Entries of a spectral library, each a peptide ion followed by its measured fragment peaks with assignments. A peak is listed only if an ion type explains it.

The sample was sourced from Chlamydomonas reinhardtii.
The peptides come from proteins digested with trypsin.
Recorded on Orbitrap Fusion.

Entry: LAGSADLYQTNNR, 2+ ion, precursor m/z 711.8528
157.13 39 a2
185.13 48 b2
504.25 26 y4
632.31 67 y5
795.37 100 y6
908.46 34 y7
1023.48 43 y8
1094.52 32 y9
1238.57 45 y11
Confidence: 99%

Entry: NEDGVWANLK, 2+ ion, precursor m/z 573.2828
159.09 30 W immonium
216.10 60 a2
226.08 31 b2-H2O
244.09 49 b2
359.12 38 b3
372.17 34 internal WAN
374.24 32 y3
445.28 43 y4
631.36 100 y5
787.45 51 y7
902.47 93 y8
Confidence: 99%